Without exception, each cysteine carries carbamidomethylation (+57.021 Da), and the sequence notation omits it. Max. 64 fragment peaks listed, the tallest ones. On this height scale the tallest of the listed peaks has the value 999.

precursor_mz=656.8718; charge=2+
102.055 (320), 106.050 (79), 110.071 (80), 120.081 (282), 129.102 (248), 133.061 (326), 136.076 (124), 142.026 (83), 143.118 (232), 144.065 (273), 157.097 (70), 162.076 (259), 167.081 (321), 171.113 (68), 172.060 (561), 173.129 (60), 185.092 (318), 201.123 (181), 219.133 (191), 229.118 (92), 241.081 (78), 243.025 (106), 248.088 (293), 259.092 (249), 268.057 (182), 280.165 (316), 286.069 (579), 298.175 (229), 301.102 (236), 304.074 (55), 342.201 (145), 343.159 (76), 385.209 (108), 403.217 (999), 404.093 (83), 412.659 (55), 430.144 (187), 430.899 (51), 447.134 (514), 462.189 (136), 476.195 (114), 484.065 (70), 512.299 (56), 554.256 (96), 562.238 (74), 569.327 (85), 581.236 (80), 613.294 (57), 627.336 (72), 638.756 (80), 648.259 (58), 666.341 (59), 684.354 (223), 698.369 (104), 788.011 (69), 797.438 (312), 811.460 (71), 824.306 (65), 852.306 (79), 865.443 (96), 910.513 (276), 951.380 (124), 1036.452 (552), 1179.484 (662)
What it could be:
* AVGDLLDLIPSLS | high
Mods: none | Elemental formula: C59H101N13O20 | Precursor mass error: +0.4 ppm | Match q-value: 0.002 | Protein match: Phospholipase B-like 1 (Plbd1, Q8VCI0) | Protein positions: 199-211 | Measured neutral mass: 1311.729 Da
Labelled peaks: 106.050 y1, 219.133 y2, 403.217 y4, 171.113 b2, 343.159 b4, 569.327 b6, 684.354 b7, 797.438 b8, 910.513 b9, 201.123 y2-18, 385.209 y4-18, 666.341 b7-18, 143.118 a2, 280.165 int(IPS-18), 298.175 int(IPS), 342.201 int(DLL)

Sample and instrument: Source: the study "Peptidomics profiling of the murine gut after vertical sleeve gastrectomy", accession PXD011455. The biological material was derived from Mus musculus. Conditions of this sample: extract: 80% acetonitrile supernatant, HLB solid phase extraction, reduced and alkylated peptides. The spectra come from peptides that were not subjected to protease digestion. What were the spectra measured on? Q Exactive.